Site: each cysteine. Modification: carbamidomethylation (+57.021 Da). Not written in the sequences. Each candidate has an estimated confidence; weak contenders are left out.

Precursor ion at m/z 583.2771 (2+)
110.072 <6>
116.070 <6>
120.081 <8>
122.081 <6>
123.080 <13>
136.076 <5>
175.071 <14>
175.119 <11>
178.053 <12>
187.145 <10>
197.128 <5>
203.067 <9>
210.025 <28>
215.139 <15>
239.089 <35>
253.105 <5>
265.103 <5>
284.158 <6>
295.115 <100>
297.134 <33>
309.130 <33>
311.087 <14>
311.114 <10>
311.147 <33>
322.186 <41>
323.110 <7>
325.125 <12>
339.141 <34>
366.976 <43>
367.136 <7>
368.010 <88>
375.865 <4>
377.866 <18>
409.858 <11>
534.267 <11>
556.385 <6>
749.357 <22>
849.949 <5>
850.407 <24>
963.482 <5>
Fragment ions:
- y1, 175.119
- y2, 322.186
- y4, 534.267
- y6, 749.357
- y7, 850.407
- y8, 963.482
- b2, 203.067
- a2, 175.071
- imm(F), 120.081
Leading candidate: DSLTTNPDFR
Chance of being right: 99%
Mods: none
Elemental formula: C49H76N14O19
Mass error: -1.3 ppm
Matched intensity: 19%
Bond coverage: 6 of 9
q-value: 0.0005
Protein's organism: Synechococcus elongatus
Order taken from the database: D1-S2, T5-N6, P7-D8

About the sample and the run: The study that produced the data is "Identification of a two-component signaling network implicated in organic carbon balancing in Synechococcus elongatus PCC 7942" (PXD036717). The sample was taken from Synechococcus elongatus PCC 7942 = FACHB-805. Conditions of this sample: strain: PCC 7942; material: cells; genotype: sucrose export strain (CscB-SPS); extract: streptavidin-enriched biotinylated proteins; comparison: RpaA-APEX2 bait versus parent strain without fusion. Proteins were digested with trypsin. These spectra were measured on Q Exactive. Fragments with a clear isotope pattern were recalculated as singly charged ions.